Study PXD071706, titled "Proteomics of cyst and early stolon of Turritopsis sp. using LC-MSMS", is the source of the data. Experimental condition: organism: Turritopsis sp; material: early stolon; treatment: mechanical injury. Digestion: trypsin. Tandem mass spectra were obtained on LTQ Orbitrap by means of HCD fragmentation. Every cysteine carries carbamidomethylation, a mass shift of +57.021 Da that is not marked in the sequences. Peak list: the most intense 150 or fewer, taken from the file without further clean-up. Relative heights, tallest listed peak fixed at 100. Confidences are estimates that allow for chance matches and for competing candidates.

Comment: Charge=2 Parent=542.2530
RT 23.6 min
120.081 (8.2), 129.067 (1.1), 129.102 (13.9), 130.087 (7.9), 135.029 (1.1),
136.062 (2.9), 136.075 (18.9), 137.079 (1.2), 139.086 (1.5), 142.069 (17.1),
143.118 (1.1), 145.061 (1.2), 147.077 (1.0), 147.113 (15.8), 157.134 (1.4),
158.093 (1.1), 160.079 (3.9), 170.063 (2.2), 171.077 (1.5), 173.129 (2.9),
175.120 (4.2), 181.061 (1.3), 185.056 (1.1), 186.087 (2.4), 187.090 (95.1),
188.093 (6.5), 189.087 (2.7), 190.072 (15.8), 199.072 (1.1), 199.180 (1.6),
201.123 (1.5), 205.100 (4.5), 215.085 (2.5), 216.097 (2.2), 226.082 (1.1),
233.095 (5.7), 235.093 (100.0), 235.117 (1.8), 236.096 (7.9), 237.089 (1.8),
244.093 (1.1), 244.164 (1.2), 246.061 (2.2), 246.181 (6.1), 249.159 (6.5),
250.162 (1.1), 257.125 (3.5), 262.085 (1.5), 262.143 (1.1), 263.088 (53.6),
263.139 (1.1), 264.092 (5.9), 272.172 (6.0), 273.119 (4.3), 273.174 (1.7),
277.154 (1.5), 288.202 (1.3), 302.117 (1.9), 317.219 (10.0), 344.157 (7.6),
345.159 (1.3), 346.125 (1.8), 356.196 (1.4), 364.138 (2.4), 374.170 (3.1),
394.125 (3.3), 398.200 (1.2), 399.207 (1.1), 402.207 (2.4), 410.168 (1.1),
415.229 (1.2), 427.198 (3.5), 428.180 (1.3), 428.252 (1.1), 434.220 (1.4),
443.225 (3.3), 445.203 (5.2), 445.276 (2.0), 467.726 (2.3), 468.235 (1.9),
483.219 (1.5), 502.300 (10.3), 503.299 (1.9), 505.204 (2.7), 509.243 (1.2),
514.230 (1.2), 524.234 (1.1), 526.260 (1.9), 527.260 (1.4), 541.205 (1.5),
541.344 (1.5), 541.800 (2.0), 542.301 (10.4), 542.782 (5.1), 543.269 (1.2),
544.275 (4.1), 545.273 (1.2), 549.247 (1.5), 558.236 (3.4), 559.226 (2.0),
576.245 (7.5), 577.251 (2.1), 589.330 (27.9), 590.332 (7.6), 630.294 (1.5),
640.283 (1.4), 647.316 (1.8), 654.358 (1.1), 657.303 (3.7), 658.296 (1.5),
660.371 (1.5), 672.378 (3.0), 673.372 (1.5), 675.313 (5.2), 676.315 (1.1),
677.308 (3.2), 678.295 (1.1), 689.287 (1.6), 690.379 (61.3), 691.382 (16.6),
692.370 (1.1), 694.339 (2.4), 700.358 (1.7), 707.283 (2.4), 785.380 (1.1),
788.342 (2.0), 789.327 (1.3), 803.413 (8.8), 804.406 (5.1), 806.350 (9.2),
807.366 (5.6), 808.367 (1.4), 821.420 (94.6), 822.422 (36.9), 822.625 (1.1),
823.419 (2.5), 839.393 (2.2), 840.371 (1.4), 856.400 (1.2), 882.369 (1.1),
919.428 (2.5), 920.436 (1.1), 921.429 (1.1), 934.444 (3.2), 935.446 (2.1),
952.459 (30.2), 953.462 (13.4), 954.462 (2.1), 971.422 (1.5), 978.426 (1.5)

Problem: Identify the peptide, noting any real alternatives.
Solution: MMMTSGQAVK (prob. 99%)

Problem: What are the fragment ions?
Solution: y1 +K = 147.11 | y2 +V = 246.18 | y3 +A = 317.22 | y4 +Q = 445.28 | y5 +G = 502.30 | y6 +S = 589.33 | y7 +T = 690.38 | y8 +M = 821.42 | y9 +M = 952.46 | b2 +MM = 263.09 | b3 +M = 394.13 | y1-H2O = 129.10 | y1-NH3 = 130.09 | y4-NH3 = 428.25 | y8-H2O = 803.41 | y8-H2O++ = 402.21 | y9-H2O = 934.44 | y9-H2O++ = 467.73 | a2 = 235.09 | int. SG = 145.06 | int. GQ-CO = 158.09 | int. TS-H2O = 171.08 | int. GQ = 186.09 | int. TS = 189.09 | int. MT-CO = 205.10 | int. MT-H2O = 215.09 | int. MT = 233.10 | int. GQA = 257.13 | int. SGQ = 273.12 | int. SGQA = 344.16 | int. MMT-H2O = 346.13 | int. GQAV = 356.20 | int. MMT = 364.14 | int. TSGQ = 374.17 | a2 iso1 = 236.10 | b2 iso1 = 264.09 | int. SGQA iso1 = 345.16 | y5 iso1 = 503.30 | y6 iso1 = 590.33 | y7 iso1 = 691.38 | y8 iso1 = 822.42 | y8 iso2 = 823.42 | y9-H2O iso1 = 935.45 | y9 iso1 = 953.46 | y9 iso2 = 954.46

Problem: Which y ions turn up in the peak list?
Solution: y1, y2, y3, y4, y5, y6, y7, y8 and y9.

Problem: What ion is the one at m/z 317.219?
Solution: At m/z 317.219: y3, corresponding to the last 3 residues (AVK), charge 1+.

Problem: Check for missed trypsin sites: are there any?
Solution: Zero missed sites.